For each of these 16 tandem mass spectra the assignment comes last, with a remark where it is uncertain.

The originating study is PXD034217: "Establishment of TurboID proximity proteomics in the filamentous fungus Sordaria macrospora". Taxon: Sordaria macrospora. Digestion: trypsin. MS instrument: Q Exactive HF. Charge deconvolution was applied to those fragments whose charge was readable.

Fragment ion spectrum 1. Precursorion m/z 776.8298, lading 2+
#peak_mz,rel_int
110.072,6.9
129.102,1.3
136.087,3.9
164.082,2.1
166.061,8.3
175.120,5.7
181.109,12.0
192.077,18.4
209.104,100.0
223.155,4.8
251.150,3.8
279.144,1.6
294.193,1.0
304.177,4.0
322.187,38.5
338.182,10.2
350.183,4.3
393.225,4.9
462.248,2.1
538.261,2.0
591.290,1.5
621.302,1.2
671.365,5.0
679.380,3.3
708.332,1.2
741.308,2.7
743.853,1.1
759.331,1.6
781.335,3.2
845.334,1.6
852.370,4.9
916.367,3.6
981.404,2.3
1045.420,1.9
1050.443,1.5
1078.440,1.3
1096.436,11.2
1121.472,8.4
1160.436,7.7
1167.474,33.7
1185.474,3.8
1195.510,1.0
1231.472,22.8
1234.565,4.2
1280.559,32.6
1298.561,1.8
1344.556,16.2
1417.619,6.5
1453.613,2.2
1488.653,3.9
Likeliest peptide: AHIAS(+27.99)EAC(+57.02)M(+15.99)AEYR
P(correct): 85%
Lower-ranked matches: none of these - 15%
Peaks accounted for: 110.072 immonium H; 175.120 y1; 181.109 a2; 209.104 b2; 223.155 int(HI-CO); 251.150 int(HI); 294.193 a3; 304.177 b3-H2O; 322.187 b3; 338.182 y2; 393.225 b4; 538.261 y4; 621.302 y5-CH4SO; 708.332 b7; 741.308 y12++; 781.335 y6-CH4SO; 845.334 y6; 852.370 y7-CH4SO; 916.367 y7; 981.404 y8-CH4SO; 1096.436 y9-CH4SO; 1160.436 y9; 1167.474 y10-CH4SO; 1231.472 y10; 1280.559 y11-CH4SO; 1344.556 y11; 1417.619 y12-CH4SO

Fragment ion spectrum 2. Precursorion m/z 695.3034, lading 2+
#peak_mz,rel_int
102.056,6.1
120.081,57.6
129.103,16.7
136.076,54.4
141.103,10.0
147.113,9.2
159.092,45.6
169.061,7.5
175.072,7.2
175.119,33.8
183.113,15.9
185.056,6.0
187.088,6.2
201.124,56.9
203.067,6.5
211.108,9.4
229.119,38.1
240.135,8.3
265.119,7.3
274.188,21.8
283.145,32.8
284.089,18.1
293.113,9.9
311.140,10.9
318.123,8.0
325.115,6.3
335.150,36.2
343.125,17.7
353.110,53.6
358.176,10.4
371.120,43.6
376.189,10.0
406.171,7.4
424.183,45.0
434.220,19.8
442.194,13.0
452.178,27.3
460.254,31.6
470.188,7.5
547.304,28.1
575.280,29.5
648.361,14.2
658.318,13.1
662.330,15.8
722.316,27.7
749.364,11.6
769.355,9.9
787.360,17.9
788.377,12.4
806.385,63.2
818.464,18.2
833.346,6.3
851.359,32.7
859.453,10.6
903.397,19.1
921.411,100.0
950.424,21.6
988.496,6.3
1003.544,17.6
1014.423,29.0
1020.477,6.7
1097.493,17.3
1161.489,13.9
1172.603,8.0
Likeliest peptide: EVFYEM(+15.99)N(+0.98)GEVR
P(correct): 99%
Peaks accounted for: 102.056 a1; 120.081 immonium F; 136.076 immonium Y; 175.119 y1; 201.124 a2; 211.108 b2-H2O; 229.119 b2; 274.188 y2; 358.176 b3-H2O; 376.189 b3; 460.254 y4; 575.280 y5; 658.318 y6-CH4SO; 722.316 y6; 787.360 y7-CH4SO; 833.346 y7-H2O; 851.359 y7; 950.424 y8-CH4SO; 1014.423 y8; 1097.493 y9-CH4SO; 1161.489 y9

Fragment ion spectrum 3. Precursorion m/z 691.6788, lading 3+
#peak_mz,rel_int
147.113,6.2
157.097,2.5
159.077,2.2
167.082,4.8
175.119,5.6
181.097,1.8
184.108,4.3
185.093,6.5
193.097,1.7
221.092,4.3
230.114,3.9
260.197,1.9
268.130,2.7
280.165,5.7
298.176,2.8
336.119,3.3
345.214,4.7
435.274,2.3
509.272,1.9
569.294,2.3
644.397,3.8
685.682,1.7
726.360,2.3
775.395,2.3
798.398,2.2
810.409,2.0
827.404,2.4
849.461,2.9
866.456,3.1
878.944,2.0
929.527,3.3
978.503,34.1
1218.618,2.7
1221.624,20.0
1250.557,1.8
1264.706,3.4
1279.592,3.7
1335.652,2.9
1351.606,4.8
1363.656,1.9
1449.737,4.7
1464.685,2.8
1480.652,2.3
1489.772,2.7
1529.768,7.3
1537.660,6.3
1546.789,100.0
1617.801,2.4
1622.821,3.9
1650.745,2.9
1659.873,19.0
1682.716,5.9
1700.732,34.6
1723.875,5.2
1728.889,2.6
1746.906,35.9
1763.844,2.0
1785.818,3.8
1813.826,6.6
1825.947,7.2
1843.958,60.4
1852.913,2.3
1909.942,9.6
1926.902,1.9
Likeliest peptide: YGETGWDH(+57.02)REPSLDIIK
P(correct): 35%
Lower-ranked matches: YGETGWDHREPSLD(+57.02)IIK - 15%; YGETGWDHRE(+57.02)PSLDIIK - 10%; none of these - 40%
Peaks accounted for (top candidate): 147.113 y1; 193.097 a2; 221.092 b2; 260.197 y2; 1264.706 y10; 1622.821 y13; 1682.716 b14-H2O; 1700.732 b14; 1723.875 y14; 1785.818 a15; 1813.826 b15; 1852.913 y15; 1909.942 y16; 1926.902 b16

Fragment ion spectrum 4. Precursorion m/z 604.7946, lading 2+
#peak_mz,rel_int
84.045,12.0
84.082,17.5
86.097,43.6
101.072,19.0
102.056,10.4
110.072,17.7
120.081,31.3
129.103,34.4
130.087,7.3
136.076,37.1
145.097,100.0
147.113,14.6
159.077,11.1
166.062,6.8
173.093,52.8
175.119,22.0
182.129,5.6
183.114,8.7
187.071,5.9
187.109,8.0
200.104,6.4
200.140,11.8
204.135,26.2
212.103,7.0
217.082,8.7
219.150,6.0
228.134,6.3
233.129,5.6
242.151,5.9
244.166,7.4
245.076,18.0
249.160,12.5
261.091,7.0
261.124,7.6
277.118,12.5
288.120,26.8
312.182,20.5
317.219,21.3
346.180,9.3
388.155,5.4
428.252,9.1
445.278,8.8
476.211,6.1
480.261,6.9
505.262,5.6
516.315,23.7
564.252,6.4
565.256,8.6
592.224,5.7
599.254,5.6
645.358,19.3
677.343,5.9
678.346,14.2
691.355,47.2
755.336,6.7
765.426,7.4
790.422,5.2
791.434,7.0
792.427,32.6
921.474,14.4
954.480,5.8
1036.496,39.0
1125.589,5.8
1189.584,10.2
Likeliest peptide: none found

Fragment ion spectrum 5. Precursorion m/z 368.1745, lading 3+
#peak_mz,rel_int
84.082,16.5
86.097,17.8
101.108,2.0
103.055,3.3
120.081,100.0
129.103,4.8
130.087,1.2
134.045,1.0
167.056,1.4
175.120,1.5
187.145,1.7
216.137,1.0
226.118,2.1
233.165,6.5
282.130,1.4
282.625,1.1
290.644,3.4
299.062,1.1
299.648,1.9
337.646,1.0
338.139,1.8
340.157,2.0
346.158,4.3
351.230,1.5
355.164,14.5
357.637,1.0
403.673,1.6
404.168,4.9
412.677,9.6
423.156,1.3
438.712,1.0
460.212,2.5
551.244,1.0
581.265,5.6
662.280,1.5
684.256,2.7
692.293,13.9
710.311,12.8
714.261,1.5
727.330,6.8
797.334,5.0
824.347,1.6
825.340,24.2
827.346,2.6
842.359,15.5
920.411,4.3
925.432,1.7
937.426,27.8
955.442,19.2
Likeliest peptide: FLDENLVSK with a calcium ion in place of two protons (+37.947 Da) (unlocalised)
P(correct): 35%
Lower-ranked matches: none of these - 65%
Peaks accounted for: 84.082 immonium K-NH3; 86.097 immonium L/I; 101.108 immonium K; 120.081 immonium F; 129.103 y1-H2O; 130.087 y1-NH3; 216.137 y2-H2O; 233.165 a2; 355.164 y6-H2O++; 412.677 y7-H2O++; 710.311 y6-NH3; 727.330 y6; 824.347 y7-H2O; 825.340 y7-NH3; 842.359 y7; 937.426 y8-H2O; 955.442 y8

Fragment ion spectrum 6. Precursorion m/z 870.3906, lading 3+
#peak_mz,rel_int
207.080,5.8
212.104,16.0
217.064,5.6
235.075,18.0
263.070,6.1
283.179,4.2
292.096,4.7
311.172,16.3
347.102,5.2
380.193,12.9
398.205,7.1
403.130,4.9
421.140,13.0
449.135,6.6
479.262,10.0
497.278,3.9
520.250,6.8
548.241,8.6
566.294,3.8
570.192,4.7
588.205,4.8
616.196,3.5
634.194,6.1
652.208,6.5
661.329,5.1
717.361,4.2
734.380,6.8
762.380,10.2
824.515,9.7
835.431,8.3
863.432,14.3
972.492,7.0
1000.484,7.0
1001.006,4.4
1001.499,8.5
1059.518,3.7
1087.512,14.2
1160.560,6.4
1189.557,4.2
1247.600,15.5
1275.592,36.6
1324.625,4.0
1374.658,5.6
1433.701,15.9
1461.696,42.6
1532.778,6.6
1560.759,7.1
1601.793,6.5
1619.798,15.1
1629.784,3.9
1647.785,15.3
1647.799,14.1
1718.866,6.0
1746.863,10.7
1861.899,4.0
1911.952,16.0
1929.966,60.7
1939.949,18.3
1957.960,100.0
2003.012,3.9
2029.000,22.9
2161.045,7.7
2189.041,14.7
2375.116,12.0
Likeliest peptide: M(+15.99)SGEC(+57.02)APNVSVSVSTSHTTISGGGS(+27.99)R
P(correct): 30%
Lower-ranked matches: M(+15.99)SGEC(+57.02)APNVSVSVSTSHTTIS(+27.99)GGGSR - 30%; M(+15.99)SGEC(+57.02)APNVSVSVS(+27.99)TSHTTISGGGSR - 15%; none of these - 25%
Peaks accounted for (top candidate): 207.080 a2; 212.104 int(PN); 217.064 b2-H2O; 235.075 b2; 292.096 b3; 311.172 int(PNV); 347.102 int(GEC(+57.02)); 398.205 int(PNVS); 403.130 b4-H2O; 421.140 b4; 548.241 y6; 634.194 b6-H2O; 652.208 b6; 661.329 y7; 762.380 y8; 863.432 y9; 1000.484 y10; 1087.512 y11; 1275.592 y13; 1374.658 y14; 1461.696 y15; 1560.759 y16; 1629.784 y17-H2O; 1647.799 y17; 1746.863 y18; 1939.949 y20-H2O; 1957.960 y20; 2029.000 y21; 2189.041 y22; 2375.116 y24

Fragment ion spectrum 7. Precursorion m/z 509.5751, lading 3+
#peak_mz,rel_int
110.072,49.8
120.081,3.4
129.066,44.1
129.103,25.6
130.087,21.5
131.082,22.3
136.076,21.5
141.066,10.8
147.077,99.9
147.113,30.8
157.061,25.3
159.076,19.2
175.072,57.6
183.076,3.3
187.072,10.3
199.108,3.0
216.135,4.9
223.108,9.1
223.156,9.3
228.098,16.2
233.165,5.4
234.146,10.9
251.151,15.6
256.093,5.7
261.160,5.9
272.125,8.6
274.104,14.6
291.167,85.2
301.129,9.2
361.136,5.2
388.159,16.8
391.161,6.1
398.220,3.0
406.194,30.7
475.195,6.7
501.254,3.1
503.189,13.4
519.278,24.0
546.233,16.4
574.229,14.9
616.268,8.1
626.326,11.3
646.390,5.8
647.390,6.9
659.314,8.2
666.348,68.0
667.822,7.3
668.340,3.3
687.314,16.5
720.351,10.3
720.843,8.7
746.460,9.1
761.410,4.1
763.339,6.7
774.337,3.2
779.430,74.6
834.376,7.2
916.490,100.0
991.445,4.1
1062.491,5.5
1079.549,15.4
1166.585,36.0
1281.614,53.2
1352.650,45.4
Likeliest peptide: SSADSYHLFIN(+0.98)GSK
P(correct): 99%
Peaks accounted for: 110.072 immonium H; 120.081 immonium F; 129.103 y1-H2O; 130.087 y1-NH3; 131.082 int(SA-CO); 136.076 immonium Y; 141.066 int(SA-H2O); 147.077 a2; 147.113 y1; 157.061 b2-H2O; 159.076 int(SA); 175.072 b2; 187.072 int(AD); 216.135 y2-H2O; 223.156 int(HL-CO); 228.098 b3-H2O; 233.165 int(LF-CO); 234.146 y2; 251.151 int(HL); 256.093 int(SAD-H2O); 261.160 int(LF); 274.104 int(SAD); 291.167 y3; 301.129 int(YH); 361.136 b4; 388.159 int(SYH); 398.220 int(HLF); 406.194 y4; 503.189 int(DSYH); 519.278 y5; 666.348 y6; 667.822 y12-H2O++; 720.351 y13++; 779.430 y7; 916.490 y8; 1079.549 y9; 1166.585 y10; 1281.614 y11; 1352.650 y12

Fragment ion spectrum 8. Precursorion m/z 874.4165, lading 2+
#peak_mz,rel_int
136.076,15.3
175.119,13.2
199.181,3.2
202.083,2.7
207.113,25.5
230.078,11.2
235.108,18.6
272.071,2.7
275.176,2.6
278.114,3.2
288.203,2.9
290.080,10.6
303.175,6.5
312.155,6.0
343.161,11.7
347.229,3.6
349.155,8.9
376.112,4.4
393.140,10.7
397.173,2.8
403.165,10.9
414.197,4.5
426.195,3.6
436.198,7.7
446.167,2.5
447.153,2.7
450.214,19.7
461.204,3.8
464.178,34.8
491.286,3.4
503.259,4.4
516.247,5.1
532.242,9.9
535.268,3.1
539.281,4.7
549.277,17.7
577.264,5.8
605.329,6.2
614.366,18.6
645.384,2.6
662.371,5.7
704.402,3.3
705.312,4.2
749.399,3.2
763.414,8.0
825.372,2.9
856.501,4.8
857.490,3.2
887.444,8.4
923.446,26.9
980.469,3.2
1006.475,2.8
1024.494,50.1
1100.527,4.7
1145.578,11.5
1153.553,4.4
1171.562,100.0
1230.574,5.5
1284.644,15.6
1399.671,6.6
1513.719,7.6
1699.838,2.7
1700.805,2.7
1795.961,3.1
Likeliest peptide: AYNDIFTC(+57.02)TLVTC(+71.04)R
P(correct): 75%
Lower-ranked matches: none of these - 25%
Peaks accounted for: 136.076 immonium Y; 175.119 y1; 202.083 int(ND-CO); 207.113 a2; 230.078 int(ND); 235.108 b2; 278.114 int(YN); 343.161 int(NDI); 349.155 b3; 393.140 int(YND); 446.167 b4-H2O; 447.153 b4-NH3; 450.214 y3; 464.178 b4; 549.277 y4; 577.264 b5; 662.371 y5; 763.414 y6; 825.372 b7; 923.446 y7; 1006.475 y8-H2O; 1024.494 y8; 1153.553 y9-H2O; 1171.562 y9; 1284.644 y10; 1399.671 b12; 1513.719 y12

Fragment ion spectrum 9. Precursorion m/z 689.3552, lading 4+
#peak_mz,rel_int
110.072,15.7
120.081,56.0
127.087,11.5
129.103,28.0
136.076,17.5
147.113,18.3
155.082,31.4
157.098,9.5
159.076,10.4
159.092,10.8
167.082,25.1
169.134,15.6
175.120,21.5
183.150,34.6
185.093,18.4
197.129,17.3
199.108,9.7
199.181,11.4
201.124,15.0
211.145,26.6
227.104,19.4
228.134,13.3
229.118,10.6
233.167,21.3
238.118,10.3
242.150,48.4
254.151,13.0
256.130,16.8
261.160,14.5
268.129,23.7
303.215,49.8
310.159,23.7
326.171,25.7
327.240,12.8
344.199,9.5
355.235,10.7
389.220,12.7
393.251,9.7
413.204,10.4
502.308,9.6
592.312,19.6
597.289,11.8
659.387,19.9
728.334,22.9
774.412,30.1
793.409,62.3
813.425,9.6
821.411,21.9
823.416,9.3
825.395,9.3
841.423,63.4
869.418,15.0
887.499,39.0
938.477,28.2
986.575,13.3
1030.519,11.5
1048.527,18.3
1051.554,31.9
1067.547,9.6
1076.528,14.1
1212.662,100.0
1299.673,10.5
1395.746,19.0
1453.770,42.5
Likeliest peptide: LGHSEFGLPILSAAPS(+27.99)TPGTPVESSFK
P(correct): 15%
Lower-ranked matches: LGHSEFGLPILS(+27.99)AAPSTPGTPVESSFK - 15%; LGHSEFGLPILSAAPST(+27.99)PGTPVESSFK - 10%; none of these - 60%
Peaks accounted for (top candidate): 110.072 immonium H; 120.081 immonium F; 129.103 y1-H2O; 147.113 y1; 238.118 int(TPG-H2O); 256.130 int(TPG); 326.171 int(PVE); 413.204 int(PVES); 597.289 y5; 728.334 b7; 793.409 y7; 813.425 a8; 823.416 b8-H2O; 841.423 b8; 938.477 b9; 1030.519 y10-H2O; 1048.527 y10; 1051.554 b10

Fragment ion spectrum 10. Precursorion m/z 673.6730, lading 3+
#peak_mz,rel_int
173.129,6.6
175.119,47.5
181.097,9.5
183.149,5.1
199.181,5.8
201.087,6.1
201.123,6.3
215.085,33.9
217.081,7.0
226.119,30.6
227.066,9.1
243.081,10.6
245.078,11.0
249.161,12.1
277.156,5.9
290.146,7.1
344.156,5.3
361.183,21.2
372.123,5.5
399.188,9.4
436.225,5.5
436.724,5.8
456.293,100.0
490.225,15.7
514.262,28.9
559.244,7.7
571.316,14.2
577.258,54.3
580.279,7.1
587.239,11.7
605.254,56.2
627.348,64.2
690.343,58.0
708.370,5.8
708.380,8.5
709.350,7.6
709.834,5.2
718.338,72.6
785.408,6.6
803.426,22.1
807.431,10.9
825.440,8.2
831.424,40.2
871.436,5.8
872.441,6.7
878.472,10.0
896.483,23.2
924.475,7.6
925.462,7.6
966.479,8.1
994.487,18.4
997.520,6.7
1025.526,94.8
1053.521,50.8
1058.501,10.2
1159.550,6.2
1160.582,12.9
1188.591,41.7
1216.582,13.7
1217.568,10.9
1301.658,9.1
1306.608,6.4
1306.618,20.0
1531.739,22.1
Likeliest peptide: none found

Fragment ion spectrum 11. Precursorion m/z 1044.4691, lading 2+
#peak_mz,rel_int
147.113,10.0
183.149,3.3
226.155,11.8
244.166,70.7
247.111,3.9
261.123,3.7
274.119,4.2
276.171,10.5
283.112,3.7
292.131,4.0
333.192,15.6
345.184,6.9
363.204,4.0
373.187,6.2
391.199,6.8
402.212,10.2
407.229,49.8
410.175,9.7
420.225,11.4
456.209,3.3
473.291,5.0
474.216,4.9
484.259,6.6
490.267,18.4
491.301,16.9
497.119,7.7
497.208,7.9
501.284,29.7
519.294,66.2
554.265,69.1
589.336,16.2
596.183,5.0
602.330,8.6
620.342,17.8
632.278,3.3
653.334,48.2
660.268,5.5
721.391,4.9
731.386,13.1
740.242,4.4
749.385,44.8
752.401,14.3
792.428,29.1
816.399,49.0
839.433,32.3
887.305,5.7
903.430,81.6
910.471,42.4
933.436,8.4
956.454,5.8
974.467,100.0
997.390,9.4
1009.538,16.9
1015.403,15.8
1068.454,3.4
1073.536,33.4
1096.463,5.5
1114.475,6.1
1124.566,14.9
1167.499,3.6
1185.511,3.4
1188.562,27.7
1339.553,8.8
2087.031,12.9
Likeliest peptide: KFGSVTEC(+47.98)DVASYVM(+15.99)YPK
P(correct): 90%
Peaks accounted for: 147.113 y1; 226.155 y2-H2O; 244.166 y2; 247.111 int(VM(+15.99)); 261.123 int(YP); 274.119 int(FGS-H2O); 276.171 b2; 292.131 int(FGS); 333.192 b3; 391.199 int(FGSV); 402.212 b4-H2O; 407.229 y3; 410.175 int(YVM(+15.99)); 420.225 b4; 490.267 y4-CH4SO; 491.301 a5; 497.119 int(TEC(+47.98)D); 497.208 int(SYVM(+15.99)); 501.284 b5-H2O; 519.294 b5; 554.265 y4; 589.336 y5-CH4SO; 602.330 b6-H2O; 620.342 b6; 653.334 y5; 721.391 a7; 749.385 b7; 752.401 y6-CH4SO; 816.399 y6; 839.433 y7-CH4SO; 903.430 y7; 910.471 y8-CH4SO; 956.454 y8-H2O; 974.467 y8; 997.390 b9-H2O; 1009.538 y9-CH4SO; 1015.403 b9; 1073.536 y9; 1096.463 b10-H2O; 1114.475 b10; 1124.566 y10-CH4SO; 1167.499 b11-H2O; 1185.511 b11; 1188.562 y10; 1339.553 y11

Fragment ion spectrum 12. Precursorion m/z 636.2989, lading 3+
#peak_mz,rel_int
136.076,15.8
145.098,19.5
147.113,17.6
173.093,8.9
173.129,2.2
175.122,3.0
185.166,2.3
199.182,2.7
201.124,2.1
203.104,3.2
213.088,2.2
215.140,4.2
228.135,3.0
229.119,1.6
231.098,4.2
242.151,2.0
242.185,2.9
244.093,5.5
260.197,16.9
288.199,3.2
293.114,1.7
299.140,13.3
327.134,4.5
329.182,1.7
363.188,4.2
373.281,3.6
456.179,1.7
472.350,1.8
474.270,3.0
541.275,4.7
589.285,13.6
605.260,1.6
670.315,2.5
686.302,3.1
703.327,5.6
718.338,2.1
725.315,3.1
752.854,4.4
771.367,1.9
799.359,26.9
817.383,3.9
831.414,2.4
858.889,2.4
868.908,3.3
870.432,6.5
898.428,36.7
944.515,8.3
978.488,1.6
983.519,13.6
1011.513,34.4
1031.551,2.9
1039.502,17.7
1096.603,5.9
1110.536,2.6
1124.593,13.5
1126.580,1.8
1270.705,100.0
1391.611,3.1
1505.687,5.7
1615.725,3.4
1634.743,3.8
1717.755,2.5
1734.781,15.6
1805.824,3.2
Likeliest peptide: TATEIDFEFKNPESEK, carrying a sodium ion in place of a proton (+21.982 Da) at an undetermined site
P(correct): 90%
Peaks accounted for: 145.098 a2; 147.113 y1; 173.093 b2; 363.188 y3; 589.285 y5; 686.302 y6-NH3; 703.327 y6; 752.854 y12++; 831.414 y7; 858.889 y14-H2O++; 978.488 y8; 1391.611 y11; 1615.725 y13-H2O; 1717.755 y14-NH3; 1734.781 y14; 1805.824 y15

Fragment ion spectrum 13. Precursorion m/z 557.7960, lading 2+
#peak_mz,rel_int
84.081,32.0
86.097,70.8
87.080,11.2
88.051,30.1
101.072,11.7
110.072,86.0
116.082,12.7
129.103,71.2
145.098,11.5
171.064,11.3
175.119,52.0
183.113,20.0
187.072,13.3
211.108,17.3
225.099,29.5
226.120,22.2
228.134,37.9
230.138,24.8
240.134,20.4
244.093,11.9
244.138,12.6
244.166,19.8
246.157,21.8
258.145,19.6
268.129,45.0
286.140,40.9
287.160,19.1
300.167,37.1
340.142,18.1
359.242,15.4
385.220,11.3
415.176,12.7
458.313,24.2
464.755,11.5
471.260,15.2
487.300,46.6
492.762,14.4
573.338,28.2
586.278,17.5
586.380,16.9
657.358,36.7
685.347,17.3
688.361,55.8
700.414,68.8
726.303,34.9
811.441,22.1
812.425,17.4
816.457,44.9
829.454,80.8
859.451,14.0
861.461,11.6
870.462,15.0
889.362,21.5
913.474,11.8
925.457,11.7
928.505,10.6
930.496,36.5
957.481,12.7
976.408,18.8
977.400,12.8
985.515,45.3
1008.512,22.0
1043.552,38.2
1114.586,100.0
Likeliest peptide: AS(+27.99)VENVSRPK
P(correct): 85%
Lower-ranked matches: none of these - 15%
Peaks accounted for: 84.081 immonium K-NH3; 129.103 y1-H2O; 187.072 b2; 244.166 y2; 258.145 a3; 268.129 b3-H2O; 286.140 b3; 487.300 y4; 700.414 y6; 811.441 y7-H2O; 812.425 y7-NH3; 829.454 y7; 1043.552 y9; 1114.586 parent

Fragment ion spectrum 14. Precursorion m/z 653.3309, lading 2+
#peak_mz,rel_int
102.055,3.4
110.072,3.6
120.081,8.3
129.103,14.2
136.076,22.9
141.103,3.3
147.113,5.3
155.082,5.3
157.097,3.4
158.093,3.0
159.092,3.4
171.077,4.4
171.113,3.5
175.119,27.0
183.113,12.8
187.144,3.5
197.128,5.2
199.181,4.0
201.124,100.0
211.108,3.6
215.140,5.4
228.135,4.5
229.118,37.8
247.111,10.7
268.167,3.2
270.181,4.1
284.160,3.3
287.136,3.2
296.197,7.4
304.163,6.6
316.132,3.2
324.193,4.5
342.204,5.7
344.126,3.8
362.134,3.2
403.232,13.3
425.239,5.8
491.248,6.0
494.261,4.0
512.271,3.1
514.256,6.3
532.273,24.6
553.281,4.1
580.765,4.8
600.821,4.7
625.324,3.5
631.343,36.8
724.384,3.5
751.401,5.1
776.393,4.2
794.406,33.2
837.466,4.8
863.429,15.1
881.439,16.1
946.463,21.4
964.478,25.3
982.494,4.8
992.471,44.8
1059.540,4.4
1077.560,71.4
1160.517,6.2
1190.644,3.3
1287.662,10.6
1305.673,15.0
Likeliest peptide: DLLT(-18.01)SYVEVER
P(correct): 75%
Lower-ranked matches: DLLTS(-18.01)YVEVER - 15%
Peaks accounted for (top candidate): 102.055 immonium E; 136.076 immonium Y; 158.093 y1-NH3; 171.077 int(T(-18.01)S); 175.119 y1; 197.128 int(LT(-18.01)); 201.124 a2; 211.108 b2-H2O; 229.118 b2; 284.160 int(LT(-18.01)S); 287.136 y2-NH3; 304.163 y2; 324.193 b3-H2O; 342.204 b3; 403.232 y3; 425.239 b4; 491.248 int(YVEV); 494.261 b5-H2O; 512.271 b5; 532.273 y4; 631.343 y5; 776.393 y6-H2O; 794.406 y6; 863.429 y7-H2O; 881.439 y7; 946.463 y8-H2O; 964.478 y8; 1059.540 y9-H2O; 1077.560 y9; 1190.644 y10; 1305.673 parent

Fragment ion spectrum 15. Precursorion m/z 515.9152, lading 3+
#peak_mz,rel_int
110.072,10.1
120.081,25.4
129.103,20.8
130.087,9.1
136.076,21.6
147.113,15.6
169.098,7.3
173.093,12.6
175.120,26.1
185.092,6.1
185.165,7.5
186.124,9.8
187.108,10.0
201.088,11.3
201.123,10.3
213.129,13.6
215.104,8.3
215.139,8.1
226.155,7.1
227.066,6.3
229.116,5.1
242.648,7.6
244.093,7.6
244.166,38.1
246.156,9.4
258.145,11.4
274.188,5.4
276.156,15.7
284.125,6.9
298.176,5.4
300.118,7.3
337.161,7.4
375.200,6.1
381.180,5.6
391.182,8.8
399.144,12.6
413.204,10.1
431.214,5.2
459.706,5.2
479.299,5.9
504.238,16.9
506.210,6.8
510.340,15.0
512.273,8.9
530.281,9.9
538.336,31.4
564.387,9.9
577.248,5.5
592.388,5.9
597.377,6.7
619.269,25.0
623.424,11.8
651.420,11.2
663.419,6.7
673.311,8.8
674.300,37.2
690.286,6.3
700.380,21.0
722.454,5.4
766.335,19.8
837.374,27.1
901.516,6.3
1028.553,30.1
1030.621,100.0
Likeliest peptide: VDTTLVQDPADN(+0.98)EK
P(correct): 99%
Peaks accounted for: 129.103 y1-H2O; 130.087 y1-NH3; 147.113 y1; 187.108 a2; 215.104 b2; 258.145 y2-H2O; 276.156 y2; 391.182 y3; 506.210 y4; 512.273 b5-H2O; 530.281 b5; 577.248 y5; 674.300 y6

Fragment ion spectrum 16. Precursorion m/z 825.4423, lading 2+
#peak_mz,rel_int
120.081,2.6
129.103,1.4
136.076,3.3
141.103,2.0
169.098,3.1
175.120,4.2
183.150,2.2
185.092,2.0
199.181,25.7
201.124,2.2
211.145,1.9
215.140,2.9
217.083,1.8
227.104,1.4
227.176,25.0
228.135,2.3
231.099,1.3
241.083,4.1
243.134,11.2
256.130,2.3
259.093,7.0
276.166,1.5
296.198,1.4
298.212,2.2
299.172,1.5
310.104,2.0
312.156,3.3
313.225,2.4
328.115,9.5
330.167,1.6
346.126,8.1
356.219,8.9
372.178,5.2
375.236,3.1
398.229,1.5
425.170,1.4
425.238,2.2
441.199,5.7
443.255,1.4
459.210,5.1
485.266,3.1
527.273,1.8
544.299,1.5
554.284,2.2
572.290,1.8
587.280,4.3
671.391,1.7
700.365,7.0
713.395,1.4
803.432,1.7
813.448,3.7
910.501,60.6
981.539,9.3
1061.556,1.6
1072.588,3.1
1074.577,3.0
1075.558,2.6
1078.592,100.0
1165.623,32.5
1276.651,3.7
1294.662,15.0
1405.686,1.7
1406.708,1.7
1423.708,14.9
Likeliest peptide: ILEESPAPLLD(-18.01)DVTR
P(correct): 45%
Lower-ranked matches: ILEESPAPLLDD(-18.01)VTR - 45%
Peaks accounted for (top candidate): 141.103 int(PA-CO); 169.098 int(PA); 175.120 y1; 183.150 int(PL-CO); 185.092 int(SP); 199.181 a2; 201.124 int(VT); 211.145 int(PL); 215.140 int(LE-CO); 217.083 int(ES); 227.176 b2; 231.099 int(EE-CO); 241.083 int(EE-H2O); 243.134 int(LE); 256.130 int(SPA); 259.093 int(EE); 276.166 y2; 328.115 int(EES-H2O); 346.126 int(EES); 356.219 b3; 372.178 int(LEE); 375.236 y3; 459.210 int(LEES); 485.266 b4; 544.299 a5; 554.284 b5-H2O; 572.290 b5; 587.280 y5; 700.365 y6; 813.448 y7; 910.501 y8; 981.539 y9; 1061.556 y10-NH3; 1078.592 y10; 1165.623 y11; 1276.651 y12-H2O; 1294.662 y12; 1423.708 y13